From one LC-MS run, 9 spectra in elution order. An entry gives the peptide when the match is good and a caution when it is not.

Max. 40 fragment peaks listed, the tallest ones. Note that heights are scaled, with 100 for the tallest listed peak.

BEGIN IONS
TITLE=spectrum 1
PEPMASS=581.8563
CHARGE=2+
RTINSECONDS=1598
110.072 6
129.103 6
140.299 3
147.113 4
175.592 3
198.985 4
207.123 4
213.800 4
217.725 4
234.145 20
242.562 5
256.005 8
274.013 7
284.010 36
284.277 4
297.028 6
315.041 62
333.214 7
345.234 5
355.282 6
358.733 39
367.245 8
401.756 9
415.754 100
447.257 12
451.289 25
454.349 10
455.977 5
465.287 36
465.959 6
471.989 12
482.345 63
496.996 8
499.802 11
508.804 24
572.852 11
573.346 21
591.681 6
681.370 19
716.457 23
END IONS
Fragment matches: y1+ = 147.11 | y2+ = 234.15 | y3+ = 333.21 | y4+ = 447.26 | y6+ = 681.37 | b4+ = 482.35 | b6+ = 716.46 | b6++ = 358.73 | b7++ = 415.75 | b8++ = 465.29 | b9++ = 508.80 | y1-H2O+ = 129.10 | b9-H2O++ = 499.80 | a3+ = 355.28 | a4+ = 454.35 | p-H2O++ = 572.85 | p-NH3++ = 573.35 | H immonium = 110.07
Matches:
1. RIIVPHNVSK (99%)
PTMs: none; Theoretical neutral mass: 1161.6982 Da; Protein: Enhancer of mRNA-decapping protein 3 (EDC3, Q96F86); Residues: 260-269; Measured neutral mass: 1161.698 Da

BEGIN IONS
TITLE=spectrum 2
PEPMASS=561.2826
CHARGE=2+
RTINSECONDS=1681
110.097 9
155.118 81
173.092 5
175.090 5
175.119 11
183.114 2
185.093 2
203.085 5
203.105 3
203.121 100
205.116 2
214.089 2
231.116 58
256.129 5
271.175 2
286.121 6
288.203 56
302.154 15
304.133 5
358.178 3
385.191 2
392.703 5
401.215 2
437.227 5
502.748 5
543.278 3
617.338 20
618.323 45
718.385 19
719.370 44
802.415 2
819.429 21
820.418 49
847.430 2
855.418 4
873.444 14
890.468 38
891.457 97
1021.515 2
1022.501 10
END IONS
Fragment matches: y1+ = 175.12 | y2+ = 288.20 | y6+ = 618.32 | y7+ = 719.37 | y8+ = 820.42 | y9+ = 891.46 | y10+ = 1022.50 | b2+ = 231.12 | b3+ = 302.15 | y2-NH3+ = 271.18 | y8-H2O+ = 802.42 | y9-H2O+ = 873.44 | y9-H2O++ = 437.23 | y10-H2O++ = 502.75 | b4-H2O+ = 385.19 | a2+ = 203.12 | internal AT = 173.09 | internal MA-CO = 175.09 | internal TT-H2O = 185.09 | internal MA = 203.09 | internal TT = 203.11 | internal MAT-H2O = 286.12 | internal MAT = 304.13
Matches:
1. VMATTGGTN[+0.9840]LR (99%)
PTMs: deamidation on N9; Theoretical neutral mass: 1120.5547 Da; Protein: Probable ATP-dependent RNA helicase DDX6 (DDX6, P26196); Residues: 196-206; Measured neutral mass: 1120.551 Da

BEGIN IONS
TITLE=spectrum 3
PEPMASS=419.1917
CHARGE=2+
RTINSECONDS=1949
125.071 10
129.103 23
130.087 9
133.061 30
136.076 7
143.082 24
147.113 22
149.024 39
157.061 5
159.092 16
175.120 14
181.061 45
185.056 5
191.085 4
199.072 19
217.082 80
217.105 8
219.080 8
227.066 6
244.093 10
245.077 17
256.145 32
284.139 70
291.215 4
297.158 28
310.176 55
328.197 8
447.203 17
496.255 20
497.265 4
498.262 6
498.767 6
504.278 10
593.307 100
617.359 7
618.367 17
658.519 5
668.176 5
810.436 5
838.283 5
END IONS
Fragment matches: y1+ = 147.11 | y2+ = 310.18 | y3+ = 496.26 | y4+ = 593.31 | y4++ = 297.16 | b2+ = 245.08 | y1-H2O+ = 129.10 | y1-NH3+ = 130.09 | b2-H2O+ = 227.07 | a2+ = 217.08 | internal PW-CO = 256.15 | internal PW = 284.14 | internal PWY = 447.20 | Y immonium = 136.08 | W immonium = 159.09
Matches:
1. DQ[+0.9840]PWYK (98%)
PTMs: deamidation on Q2; Theoretical neutral mass: 836.3705 Da; Protein: Enhancer of mRNA-decapping protein 3 (EDC3, Q96F86); Residues: 421-426; Measured neutral mass: 836.369 Da

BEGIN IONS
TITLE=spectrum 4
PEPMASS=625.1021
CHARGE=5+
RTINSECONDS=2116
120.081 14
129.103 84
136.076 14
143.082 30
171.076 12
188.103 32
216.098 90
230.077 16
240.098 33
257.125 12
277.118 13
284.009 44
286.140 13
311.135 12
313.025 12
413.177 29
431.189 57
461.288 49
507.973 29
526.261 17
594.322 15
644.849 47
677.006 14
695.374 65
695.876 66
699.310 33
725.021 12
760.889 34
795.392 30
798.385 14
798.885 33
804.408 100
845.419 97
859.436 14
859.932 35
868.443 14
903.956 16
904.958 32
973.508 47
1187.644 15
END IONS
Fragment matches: y3+ = 461.29 | y7+ = 845.42 | y8+ = 973.51 | y10+ = 1187.64 | y10++ = 594.32 | y11++ = 644.85 | y12++ = 695.37 | y13++ = 760.89 | y14++ = 804.41 | y15++ = 868.44 | y16++ = 903.96 | b2+ = 216.10 | b4+ = 431.19 | y1-H2O+ = 129.10 | y15-H2O++ = 859.44 | y15-NH3++ = 859.93 | b4-H2O+ = 413.18 | b5-H2O+ = 526.26 | a2+ = 188.10 | internal NN[+0.9840] = 230.08 | internal QQ = 257.13 | internal PGDDWK = 699.31 | y12++ iso1 = 695.88
Matches:
1. NTNTINN[+0.9840]GTQQQAQSMTTTIKPGDDWKK (60%)
2. NTNTIN[+0.9840]NGTQQQAQSMTTTIKPGDDWKK (10%)
3. NTNTINNGTQ[+0.9840]QQAQSMTTTIKPGDDWKK (5%)
4. NTNTINNGTQQQ[+0.9840]AQSMTTTIKPGDDWKK (5%)
Measured neutral mass: 3120.474 Da

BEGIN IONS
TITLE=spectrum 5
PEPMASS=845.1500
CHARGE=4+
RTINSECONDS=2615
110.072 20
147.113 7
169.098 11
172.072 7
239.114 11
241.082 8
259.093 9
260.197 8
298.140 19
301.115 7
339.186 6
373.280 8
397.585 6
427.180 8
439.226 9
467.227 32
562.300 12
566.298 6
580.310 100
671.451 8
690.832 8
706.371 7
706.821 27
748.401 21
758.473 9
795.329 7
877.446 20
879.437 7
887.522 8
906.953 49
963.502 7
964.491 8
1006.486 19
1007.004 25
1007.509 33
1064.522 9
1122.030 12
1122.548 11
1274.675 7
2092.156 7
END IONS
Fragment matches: y1+ = 147.11 | y2+ = 260.20 | y3+ = 373.28 | y7+ = 671.45 | y8+ = 758.47 | y9+ = 887.52 | y14+ = 1274.68 | y15++ = 706.37 | y20++ = 906.95 | y21++ = 963.50 | y22++ = 1007.00 | y23++ = 1064.52 | y24++ = 1122.03 | b2+ = 239.11 | b4+ = 467.23 | b5+ = 580.31 | b6++ = 339.19 | b7+ = 748.40 | b8+ = 877.45 | b8++ = 439.23 | b9+ = 1006.49 | b5-H2O+ = 562.30 | internal PA = 169.10 | internal EE-H2O = 241.08 | internal EE = 259.09 | internal PAE = 298.14 | internal GADG = 301.12 | internal PAEE = 427.18 | H immonium = 110.07 | y22++ iso1 = 1007.51
Matches:
1. HTEVLPAEEEN[+0.9840]DSLGADGTHGAGAMESAAGVLIK (98%)
PTMs: deamidation on N11; Theoretical neutral mass: 3376.5729 Da; Protein: Enhancer of mRNA-decapping protein 4 (EDC4, Q6P2E9); Residues: 474-507; Measured neutral mass: 3376.571 Da

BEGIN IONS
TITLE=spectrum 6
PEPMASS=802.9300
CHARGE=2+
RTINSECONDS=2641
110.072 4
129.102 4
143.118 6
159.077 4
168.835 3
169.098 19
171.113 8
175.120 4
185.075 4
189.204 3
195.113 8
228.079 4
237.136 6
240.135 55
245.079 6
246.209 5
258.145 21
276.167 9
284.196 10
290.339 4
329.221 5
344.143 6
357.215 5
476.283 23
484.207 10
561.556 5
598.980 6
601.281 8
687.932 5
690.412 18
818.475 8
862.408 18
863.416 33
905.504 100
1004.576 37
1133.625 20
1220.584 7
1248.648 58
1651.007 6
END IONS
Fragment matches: y1+ = 175.12 | y2+ = 276.17 | y4+ = 476.28 | y6+ = 690.41 | y7+ = 818.48 | y8+ = 905.50 | y9+ = 1004.58 | y10+ = 1133.63 | y11+ = 1248.65 | b3+ = 258.15 | b4+ = 357.22 | b6+ = 601.28 | b2-H2O+ = 169.10 | b3-H2O+ = 240.14 | a4+ = 329.22 | internal AV-CO = 143.12 | internal SA = 159.08 | internal AV = 171.11 | internal DQ[+0.9840] = 245.08 | internal VDQ[+0.9840] = 344.14
Matches:
1. VSAVDQ[+0.9840]VSQTISLTR (99%)
PTMs: deamidation on Q6; Theoretical neutral mass: 1603.8417 Da; Protein: Enhancer of mRNA-decapping protein 3 (EDC3, Q96F86); Residues: 25-39; Measured neutral mass: 1603.845 Da

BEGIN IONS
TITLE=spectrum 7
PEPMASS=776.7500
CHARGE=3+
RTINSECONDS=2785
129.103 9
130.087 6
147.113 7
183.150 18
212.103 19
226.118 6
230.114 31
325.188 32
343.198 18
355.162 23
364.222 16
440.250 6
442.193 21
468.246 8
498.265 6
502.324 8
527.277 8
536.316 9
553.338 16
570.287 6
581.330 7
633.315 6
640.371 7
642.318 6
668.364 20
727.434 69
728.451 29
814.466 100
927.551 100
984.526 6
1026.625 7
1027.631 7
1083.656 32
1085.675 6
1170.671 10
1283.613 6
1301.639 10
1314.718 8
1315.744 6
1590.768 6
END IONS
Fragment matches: y1+ = 147.11 | y4+ = 502.32 | y6+ = 727.43 | y6++ = 364.22 | y7+ = 814.47 | y8+ = 927.55 | y9+ = 1026.63 | y10+ = 1083.66 | y11+ = 1170.67 | y13+ = 1314.72 | b2+ = 230.11 | b3+ = 343.20 | b4+ = 440.25 | b5+ = 553.34 | b6+ = 640.37 | b14+ = 1301.64 | y1-H2O+ = 129.10 | y1-NH3+ = 130.09 | y20-NH3++ = 984.53 | b2-H2O+ = 212.10 | b3-H2O+ = 325.19 | b5-NH3+ = 536.32 | b14-H2O+ = 1283.61 | internal PQ = 226.12 | internal PQE = 355.16 | internal SPQE = 442.19 | internal PQEL = 468.25 | internal PISGSQ = 570.29 | internal PQELL = 581.33 | y9+ iso1 = 1027.63
Matches:
1. QTLPISGSQTGSSGVISPQELLK picked at isotope +1 (65%)
2. QTLPISGSQ[+0.9840]TGSSGVISPQELLK (25%)
Protein: mRNA-decapping enzyme 1B (DCP1B, Q8IZD4); Residues: 432-454; Measured neutral mass: 2327.228 Da (M+1 peak)

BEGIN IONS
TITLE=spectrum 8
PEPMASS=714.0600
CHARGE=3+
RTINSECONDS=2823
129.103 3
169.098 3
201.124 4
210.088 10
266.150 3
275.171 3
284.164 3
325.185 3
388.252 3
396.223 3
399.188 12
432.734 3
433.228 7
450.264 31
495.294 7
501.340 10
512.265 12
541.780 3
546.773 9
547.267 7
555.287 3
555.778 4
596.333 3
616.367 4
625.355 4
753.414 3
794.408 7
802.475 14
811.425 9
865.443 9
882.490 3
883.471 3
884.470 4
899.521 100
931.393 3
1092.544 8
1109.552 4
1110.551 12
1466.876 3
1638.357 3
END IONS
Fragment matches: y2+ = 275.17 | y3+ = 388.25 | y4+ = 501.34 | y5+ = 616.37 | y7+ = 802.48 | y8+ = 899.52 | y8++ = 450.26 | b2+ = 169.10 | b4+ = 396.22 | b5+ = 495.29 | b6+ = 596.33 | b8+ = 811.43 | y1-H2O+ = 129.10 | y8-NH3+ = 882.49 | b8-NH3+ = 794.41 | b9-NH3+ = 865.44 | b12-H2O+ = 1109.55 | b12-NH3+ = 1110.55 | internal VT = 201.12 | internal PLN = 325.19 | internal PSVD = 399.19 | internal PSVDLL = 625.36
Matches:
1. APLNVTNTAGTSLPSVDLLQK picked at isotope +1 (90%)
PTMs: none; Theoretical neutral mass: 2138.1583 Da; Protein: mRNA-decapping enzyme 1A (DCP1A, Q9NPI6); Residues: 377-397; Measured neutral mass: 2139.158 Da (M+1 peak)

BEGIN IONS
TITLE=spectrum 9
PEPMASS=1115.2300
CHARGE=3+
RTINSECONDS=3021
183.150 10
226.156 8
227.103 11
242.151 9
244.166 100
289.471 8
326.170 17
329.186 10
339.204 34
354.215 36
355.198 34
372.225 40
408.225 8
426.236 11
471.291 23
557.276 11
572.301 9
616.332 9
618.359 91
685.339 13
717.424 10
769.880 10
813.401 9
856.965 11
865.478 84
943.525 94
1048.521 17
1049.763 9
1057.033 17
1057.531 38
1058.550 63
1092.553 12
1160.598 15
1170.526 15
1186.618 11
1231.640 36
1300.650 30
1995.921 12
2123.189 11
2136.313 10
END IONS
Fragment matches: y2+ = 244.17 | y3+ = 372.23 | y4+ = 471.29 | y5+ = 618.36 | y6+ = 717.42 | y8+ = 943.53 | y9+ = 1058.55 | y10+ = 1186.62 | y11+ = 1300.65 | y18++ = 1057.03 | y19++ = 1092.55 | b3+ = 242.15 | b4+ = 329.19 | b12+ = 1160.60 | b13+ = 1231.64 | y2-H2O+ = 226.16 | y3-H2O+ = 354.22 | y3-NH3+ = 355.20 | y13-H2O++ = 769.88 | y18-NH3++ = 1048.52 | internal PE = 227.10 | internal PEV = 326.17 | internal PLQ = 339.20 | internal PLQS = 426.24 | internal PLQSM = 557.28 | internal PLQSMQ = 685.34 | y18++ iso1 = 1057.53
Matches:
1. VAASASLSNM[+15.9949]VLAPLQSMQQNQDPEVFVQPK (90%)
PTMs: oxidation on M10; Theoretical neutral mass: 3342.6588 Da; Protein: mRNA-decapping enzyme 1A (DCP1A, Q9NPI6); Residues: 446-476; Measured neutral mass: 3342.668 Da

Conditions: In terms of species, the sample is from Homo sapiens. For digestion, trypsin was used. Spectra were acquired by HCD fragmentation.